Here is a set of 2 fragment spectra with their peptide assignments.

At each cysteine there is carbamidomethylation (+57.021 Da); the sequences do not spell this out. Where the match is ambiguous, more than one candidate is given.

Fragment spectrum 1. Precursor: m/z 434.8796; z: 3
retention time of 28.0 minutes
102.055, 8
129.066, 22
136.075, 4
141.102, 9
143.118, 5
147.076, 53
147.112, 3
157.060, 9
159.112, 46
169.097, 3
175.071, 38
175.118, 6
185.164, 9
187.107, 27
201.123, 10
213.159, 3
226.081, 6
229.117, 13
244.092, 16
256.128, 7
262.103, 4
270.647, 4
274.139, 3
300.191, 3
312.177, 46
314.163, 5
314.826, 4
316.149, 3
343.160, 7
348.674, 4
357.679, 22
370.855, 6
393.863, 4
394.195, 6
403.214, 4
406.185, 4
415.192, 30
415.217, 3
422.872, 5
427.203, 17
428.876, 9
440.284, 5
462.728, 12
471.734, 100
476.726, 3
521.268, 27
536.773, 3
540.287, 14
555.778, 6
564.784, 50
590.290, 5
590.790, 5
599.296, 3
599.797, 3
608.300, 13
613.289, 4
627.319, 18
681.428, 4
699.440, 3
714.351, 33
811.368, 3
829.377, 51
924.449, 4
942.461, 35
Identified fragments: y1 = 175.118 | y2 = 312.177 | y3 = 427.203 | y4 = 540.287 | y4++ = 270.647 | y5 = 627.319 | y5++ = 314.163 | y6 = 714.351 | y6++ = 357.679 | y7 = 829.377 | y7++ = 415.192 | y8 = 942.461 | y8++ = 471.734 | y9++ = 521.268 | y10++ = 564.784 | y11++ = 608.300 | b2 = 175.071 | b3 = 262.103 | y6-H2O++ = 348.674 | y7-H2O = 811.368 | y7-H2O++ = 406.185 | y8-H2O = 924.449 | y8-H2O++ = 462.728 | y10-H2O++ = 555.778 | y11-H2O++ = 599.296 | b2-H2O = 157.060 | b3-H2O = 244.092 | b4-H2O = 343.160 | a2 = 147.076 | parent-H2O+++ = 428.876 | int. SV-CO = 159.112 | int. SV-H2O = 169.097 | int. VL-CO = 185.164 | int. SV = 187.107 | int. SL = 201.123 | int. VL = 213.159 | int. LD = 229.117 | int. SSV-H2O = 256.128 | int. SSV = 274.139 | int. SVL = 300.191 | int. LDS = 316.149 | int. SVLD = 415.217 | y11-H2O++ iso1 = 599.797
Proposed sequence: SSSVLDSSLDHR [confident, 99%]

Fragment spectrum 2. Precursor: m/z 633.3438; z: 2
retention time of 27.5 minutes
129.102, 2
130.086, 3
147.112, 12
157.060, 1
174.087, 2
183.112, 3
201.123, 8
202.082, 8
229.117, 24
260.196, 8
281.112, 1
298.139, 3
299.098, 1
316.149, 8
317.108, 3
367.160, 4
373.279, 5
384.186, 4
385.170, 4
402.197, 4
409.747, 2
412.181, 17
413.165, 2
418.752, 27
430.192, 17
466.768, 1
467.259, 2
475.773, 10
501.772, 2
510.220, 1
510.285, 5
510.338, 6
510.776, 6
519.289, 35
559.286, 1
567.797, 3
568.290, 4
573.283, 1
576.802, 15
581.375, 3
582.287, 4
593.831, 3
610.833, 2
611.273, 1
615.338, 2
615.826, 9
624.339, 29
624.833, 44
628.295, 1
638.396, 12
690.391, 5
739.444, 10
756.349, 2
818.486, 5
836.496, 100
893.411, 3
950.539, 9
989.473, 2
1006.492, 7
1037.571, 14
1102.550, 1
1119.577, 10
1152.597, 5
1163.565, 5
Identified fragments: y1 = 147.112 | y2 = 260.196 | y3 = 373.279 | y4 = 510.338 | y5 = 581.375 | y6 = 638.396 | y7 = 739.444 | y8 = 836.496 | y8++ = 418.752 | y9 = 950.539 | y9++ = 475.773 | y10 = 1037.571 | y10++ = 519.289 | y11 = 1152.597 | y11++ = 576.802 | b2 = 229.117 | b3 = 316.149 | b4 = 430.192 | b6 = 628.295 | b8 = 756.349 | b9 = 893.411 | b10 = 1006.492 | b11 = 1119.577 | y1-H2O = 129.102 | y1-NH3 = 130.086 | y8-H2O = 818.486 | y8-H2O++ = 409.747 | y9-H2O++ = 466.768 | y9-NH3++ = 467.259 | y10-H2O++ = 510.285 | y10-NH3++ = 510.776 | y11-H2O++ = 567.797 | y11-NH3++ = 568.290 | b3-H2O = 298.139 | b4-H2O = 412.181 | b4-NH3 = 413.165 | b5-NH3 = 510.220 | b10-NH3 = 989.473 | b11-NH3 = 1102.550 | a2 = 201.123 | a4 = 402.197 | parent-H2O++ = 624.339 | parent-NH3++ = 624.833 | int. SN-CO = 174.087 | int. SN = 202.082 | int. DSN-H2O = 299.098 | int. DSN = 317.108
Proposed sequence: LDSNPTGAHLIK [confident, 99%]

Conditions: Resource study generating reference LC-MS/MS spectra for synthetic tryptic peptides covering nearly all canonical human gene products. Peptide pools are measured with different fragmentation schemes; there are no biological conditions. The sample: run type: standard. The peptide ions were fragmented by HCD. The peptides are synthetic standards.